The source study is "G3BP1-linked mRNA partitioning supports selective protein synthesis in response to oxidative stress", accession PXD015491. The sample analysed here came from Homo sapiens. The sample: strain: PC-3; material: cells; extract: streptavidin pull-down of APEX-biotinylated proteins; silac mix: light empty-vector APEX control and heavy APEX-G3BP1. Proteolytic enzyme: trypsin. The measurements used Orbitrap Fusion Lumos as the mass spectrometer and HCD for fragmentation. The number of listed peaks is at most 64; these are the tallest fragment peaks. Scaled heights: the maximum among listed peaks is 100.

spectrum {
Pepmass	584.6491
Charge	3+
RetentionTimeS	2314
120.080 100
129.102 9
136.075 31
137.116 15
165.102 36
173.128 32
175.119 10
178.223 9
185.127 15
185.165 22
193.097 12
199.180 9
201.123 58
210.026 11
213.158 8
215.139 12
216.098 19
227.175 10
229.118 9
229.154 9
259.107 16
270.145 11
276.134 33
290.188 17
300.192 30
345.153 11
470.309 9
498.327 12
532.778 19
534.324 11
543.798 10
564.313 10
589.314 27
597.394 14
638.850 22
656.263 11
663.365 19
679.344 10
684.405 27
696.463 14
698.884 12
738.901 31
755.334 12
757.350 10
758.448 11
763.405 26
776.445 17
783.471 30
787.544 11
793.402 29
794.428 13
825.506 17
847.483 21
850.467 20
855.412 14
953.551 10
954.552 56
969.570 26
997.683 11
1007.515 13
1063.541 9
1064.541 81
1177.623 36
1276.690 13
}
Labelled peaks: 534.32 is y4, 663.37 is y5 +E, 776.45 is y6 +L, 847.48 is y7 +A, 1007.52 is y8 +C(+57.02), 1064.54 is y9 +G, 532.78 is y9^2+, 1177.62 is y10 +I, 589.31 is y10^2+, 1276.69 is y11 +V, 638.85 is y11^2+, 738.90 is y13^2+ +SI, 276.13 is b2 +FQ, 137.12 is y1-H2O, 794.43 is y14-NH3^2+, 259.11 is b2-NH3, 345.15 is b3-H2O, 300.19 is int. SIV, 120.08 is Imm-F
Top hit: FQSIVIGC(+57.02)ALEDQK(+8.01)K(+8.01)
Match confidence: 0.99
Modified residues: carbamidomethylation on C8, a heavy SILAC label on K14 and a heavy SILAC label on K15
Intensity explained: 41%
Backbone bonds with an ion: 9 of 14
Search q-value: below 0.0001
Protein's organism: Homo sapiens
Residues whose order the peaks leave open: F1-Q2, S3-I4, D12-K15